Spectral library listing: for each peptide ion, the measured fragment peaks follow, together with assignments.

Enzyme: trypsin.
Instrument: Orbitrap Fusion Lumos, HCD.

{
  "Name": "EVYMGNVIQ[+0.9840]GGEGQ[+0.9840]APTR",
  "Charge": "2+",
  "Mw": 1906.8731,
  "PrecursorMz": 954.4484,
  "data": {"120.081": 21,"126.055": 21,"129.103": 57,"130.087": 15,"136.076": [75, "Y immonium"],"138.055": 39,"141.103": 19,"147.113": 25,"169.098": 36,"175.120": [19, "y1"],"199.108": 15,"201.088": 17,"201.124": [44, "a2"],"204.087": 29,"217.134": 94,"218.151": 36,"226.119": 17,"227.103": 33,"229.119": [45, "b2"],"233.096": 20,"240.135": 51,"245.129": 35,"261.091": 18,"276.156": 36,"298.141": [27, "int(Q[+0.9840]AP)"],"302.151": 20,"311.172": 32,"333.178": 19,"356.194": [17, "y3-NH3"],"359.173": 17,"373.221": [24, "y3"],"374.171": [31, "b3-H2O"],"392.183": [21, "b3"],"408.226": 20,"427.183": 20,"428.195": 24,"440.216": 16,"444.258": [35, "y4"],"448.205": 26,"456.189": 21,"479.263": 30,"489.200": 22,"577.249": 25,"602.260": 16,"604.227": 32,"630.324": [27, "y6"],"679.344": 14,"718.392": 14,"788.322": 16,"789.429": 14,"803.360": 14,"821.371": 100,"873.410": [67, "y9"],"918.473": 55,"935.414": 19,"1002.454": [68, "y10"],"1087.447": 14,"1115.538": [82, "y11"],"1120.496": 30,"1214.609": [20, "y12"],"1235.523": 19,"1306.561": 16,"1385.672": [43, "y14"],"1516.716": [15, "y15"]}
}
Confidence: 99%